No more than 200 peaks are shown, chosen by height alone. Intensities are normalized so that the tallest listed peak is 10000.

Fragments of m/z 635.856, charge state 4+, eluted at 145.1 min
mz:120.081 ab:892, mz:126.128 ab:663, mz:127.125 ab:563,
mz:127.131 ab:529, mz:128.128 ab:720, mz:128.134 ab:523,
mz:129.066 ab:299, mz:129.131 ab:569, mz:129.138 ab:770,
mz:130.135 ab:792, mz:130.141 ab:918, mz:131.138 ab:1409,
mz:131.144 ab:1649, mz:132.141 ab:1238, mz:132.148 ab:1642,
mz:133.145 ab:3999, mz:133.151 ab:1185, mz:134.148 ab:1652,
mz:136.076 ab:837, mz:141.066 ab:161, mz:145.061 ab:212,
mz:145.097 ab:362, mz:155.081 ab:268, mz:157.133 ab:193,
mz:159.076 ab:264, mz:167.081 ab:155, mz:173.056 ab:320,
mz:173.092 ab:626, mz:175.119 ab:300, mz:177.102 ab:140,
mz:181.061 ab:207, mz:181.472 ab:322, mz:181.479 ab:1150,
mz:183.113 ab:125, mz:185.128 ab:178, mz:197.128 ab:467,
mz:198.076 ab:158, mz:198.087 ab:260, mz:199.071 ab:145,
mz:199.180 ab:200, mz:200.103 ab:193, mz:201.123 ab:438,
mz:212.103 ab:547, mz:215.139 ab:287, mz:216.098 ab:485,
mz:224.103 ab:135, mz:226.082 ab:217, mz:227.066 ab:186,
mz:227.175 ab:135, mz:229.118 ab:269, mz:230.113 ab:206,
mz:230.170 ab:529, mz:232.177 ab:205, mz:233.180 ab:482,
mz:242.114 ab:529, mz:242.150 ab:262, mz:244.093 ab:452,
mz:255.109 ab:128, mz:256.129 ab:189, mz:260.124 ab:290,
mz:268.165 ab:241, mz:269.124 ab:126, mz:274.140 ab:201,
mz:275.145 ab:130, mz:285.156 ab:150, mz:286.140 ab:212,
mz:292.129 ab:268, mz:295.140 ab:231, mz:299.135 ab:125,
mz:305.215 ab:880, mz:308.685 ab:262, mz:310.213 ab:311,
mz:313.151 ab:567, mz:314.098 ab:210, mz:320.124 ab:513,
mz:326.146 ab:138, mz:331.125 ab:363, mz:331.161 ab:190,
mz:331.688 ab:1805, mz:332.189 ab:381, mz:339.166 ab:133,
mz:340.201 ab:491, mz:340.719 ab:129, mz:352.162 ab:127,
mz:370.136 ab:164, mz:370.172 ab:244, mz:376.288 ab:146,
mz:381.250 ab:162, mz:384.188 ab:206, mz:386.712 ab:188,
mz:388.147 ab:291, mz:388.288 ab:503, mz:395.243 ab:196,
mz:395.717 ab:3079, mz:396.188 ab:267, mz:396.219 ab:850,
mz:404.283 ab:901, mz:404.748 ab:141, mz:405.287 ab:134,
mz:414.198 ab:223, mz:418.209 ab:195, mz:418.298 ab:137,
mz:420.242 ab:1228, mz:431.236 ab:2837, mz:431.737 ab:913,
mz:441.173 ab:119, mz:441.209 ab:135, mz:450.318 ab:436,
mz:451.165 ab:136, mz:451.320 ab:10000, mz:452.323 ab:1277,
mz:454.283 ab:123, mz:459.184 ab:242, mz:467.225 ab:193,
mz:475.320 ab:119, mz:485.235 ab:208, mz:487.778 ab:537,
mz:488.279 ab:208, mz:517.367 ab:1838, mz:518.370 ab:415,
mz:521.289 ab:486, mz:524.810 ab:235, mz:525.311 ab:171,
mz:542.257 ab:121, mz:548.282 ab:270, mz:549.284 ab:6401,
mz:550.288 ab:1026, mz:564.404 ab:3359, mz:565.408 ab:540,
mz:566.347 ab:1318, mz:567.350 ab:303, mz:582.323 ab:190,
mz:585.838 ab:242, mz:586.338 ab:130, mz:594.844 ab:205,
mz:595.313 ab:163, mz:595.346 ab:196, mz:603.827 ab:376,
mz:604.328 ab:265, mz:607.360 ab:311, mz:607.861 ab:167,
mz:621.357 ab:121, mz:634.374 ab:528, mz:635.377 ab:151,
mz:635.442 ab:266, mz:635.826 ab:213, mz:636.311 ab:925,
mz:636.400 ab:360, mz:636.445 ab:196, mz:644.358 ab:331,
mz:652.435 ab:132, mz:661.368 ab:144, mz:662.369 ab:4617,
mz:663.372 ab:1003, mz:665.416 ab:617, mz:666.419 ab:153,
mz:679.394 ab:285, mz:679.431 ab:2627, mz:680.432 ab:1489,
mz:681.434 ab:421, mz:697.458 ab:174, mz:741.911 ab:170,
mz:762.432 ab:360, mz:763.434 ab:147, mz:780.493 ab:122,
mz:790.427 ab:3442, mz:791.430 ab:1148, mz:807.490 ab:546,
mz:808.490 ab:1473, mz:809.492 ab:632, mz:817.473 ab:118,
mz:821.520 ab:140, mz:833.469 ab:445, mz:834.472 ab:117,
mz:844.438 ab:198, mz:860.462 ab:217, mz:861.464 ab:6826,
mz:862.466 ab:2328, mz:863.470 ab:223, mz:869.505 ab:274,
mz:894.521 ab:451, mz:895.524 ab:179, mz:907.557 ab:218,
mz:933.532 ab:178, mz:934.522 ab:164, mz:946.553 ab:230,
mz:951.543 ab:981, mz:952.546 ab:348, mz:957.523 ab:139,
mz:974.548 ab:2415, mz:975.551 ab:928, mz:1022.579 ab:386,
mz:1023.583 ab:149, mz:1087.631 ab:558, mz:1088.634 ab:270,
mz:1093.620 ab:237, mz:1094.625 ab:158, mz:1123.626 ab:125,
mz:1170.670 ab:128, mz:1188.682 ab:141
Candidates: {"[+304.2071]-DELQALLTATGTAGSQDIK[+304.2071]": 0.90, "[+304.2071]-DELQALLAATSTAGSQDIK[+304.2071]": 0.10}
Different peptides fit this precursor.
Modifications: a TMTpro tag on the N-terminus and a TMTpro tag on K19; Molecular formula: C97[13C]14H188N24[15N]4O38; Monoisotopic mass: 2539.3990 Da; Share of listed intensity explained: 68%; Cleavages seen: 16 of 18; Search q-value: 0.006; Protein: Alpha-1-syntrophin (Snta1, Q61234); Organism: Mus musculus; Order not fixed by the main ion series: A9-G11
Assigned peaks (best match):
126.128,reporter
127.125,reporter
127.131,reporter
128.128,reporter
128.134,reporter
129.066,internal AG
129.131,reporter
129.138,reporter
130.135,reporter
130.141,reporter
131.138,reporter
131.144,reporter
132.141,reporter
132.148,reporter
133.145,reporter
133.151,reporter
134.148,reporter
141.066,internal TG-H2O
145.061,internal GS
145.097,internal TA-CO
155.081,internal TA-H2O
157.133,internal AL-CO
159.076,internal TG
173.092,internal TA
185.128,internal AL
197.128,internal LT-H2O
198.087,internal SQ-H2O
199.180,internal LL-CO
200.103,internal QA
201.123,internal DI-CO
212.103,internal ATG-H2O
215.139,internal LT
216.098,internal SQ
227.175,internal LL
229.118,internal DI
230.113,internal ATG
242.114,internal TGT-H2O
242.150,internal LQ
244.093,internal QD
256.129,internal TAT-H2O
260.124,internal TGT
274.140,internal TAT
305.215,intact tag
331.125,internal SQD
331.161,internal TATG
388.147,internal GSQD
395.243,y4-H2O^2
420.242,b1
451.320,y1
452.323,y1 iso1
521.289,a2
549.284,b2
550.288,b2 iso1
564.404,y2
565.408,y2 iso1
644.358,b3-H2O
662.369,b3
663.372,b3 iso1
679.431,y3
680.432,y3 iso1
681.434,y3 iso2
762.432,a4
763.434,a4 iso1
790.427,b4
791.430,b4 iso1
807.490,y4
833.469,a5
834.472,a5 iso1
844.438,b5-NH3
861.464,b5
862.466,b5 iso1
863.470,b5 iso2
894.521,y5
895.524,y5 iso1
933.532,y6-H2O
934.522,y6-NH3
946.553,a6
951.543,y6
952.546,y6 iso1
957.523,b6-NH3
974.548,b6
975.551,b6 iso1
1022.579,y7
1023.583,y7 iso1
1087.631,b7
1088.634,b7 iso1
1123.626,y8
1170.670,b8-H2O
1188.682,b8

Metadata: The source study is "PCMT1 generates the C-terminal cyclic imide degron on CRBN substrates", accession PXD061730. The study covers Homo sapiens and Mus musculus. The sample: run type: fraction series; material: hippocampus; tmt channels: wild type and Crbn knockout mice (4 each); fraction: 14. Protease for the digest: trypsin. Run on Orbitrap Eclipse, fragmented with HCD.